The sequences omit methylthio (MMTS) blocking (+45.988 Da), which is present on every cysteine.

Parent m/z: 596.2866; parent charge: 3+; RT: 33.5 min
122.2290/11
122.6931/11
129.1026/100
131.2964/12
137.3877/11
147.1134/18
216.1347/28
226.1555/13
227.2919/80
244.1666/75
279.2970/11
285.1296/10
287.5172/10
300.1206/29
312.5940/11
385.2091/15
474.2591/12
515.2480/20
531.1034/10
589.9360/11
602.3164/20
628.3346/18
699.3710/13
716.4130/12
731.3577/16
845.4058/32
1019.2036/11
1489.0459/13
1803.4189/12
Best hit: SKPSDLANENEQTEPK - 0.99
Chemical formula: C73H119N21O31 | Error: -0.1 ppm | Matched intensity: 61% | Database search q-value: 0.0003 | Neutral mass: 1785.838 Da
Matched peaks:
129.1026,y1-H2O
244.1666,y2
845.4058,y7
300.1206,internal PSD
216.1347,b2
602.3164,y5
515.2480,b5
147.1134,y1
628.3346,b6
731.3577,y6
226.1555,y2-H2O
699.3710,b7
474.2591,y4

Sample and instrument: Species: Arabidopsis thaliana. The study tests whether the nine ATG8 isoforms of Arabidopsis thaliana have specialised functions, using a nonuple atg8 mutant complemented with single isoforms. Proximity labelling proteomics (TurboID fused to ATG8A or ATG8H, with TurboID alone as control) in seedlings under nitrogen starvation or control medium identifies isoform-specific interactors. Experimental condition: strain: Col-0; material: seedlings, 7-day-old; extract: streptavidin pull-down of biotinylated proteins, on-bead trypsin digest. The peptides come from proteins digested with trypsin. These are HCD spectra acquired on Orbitrap Exploris 480.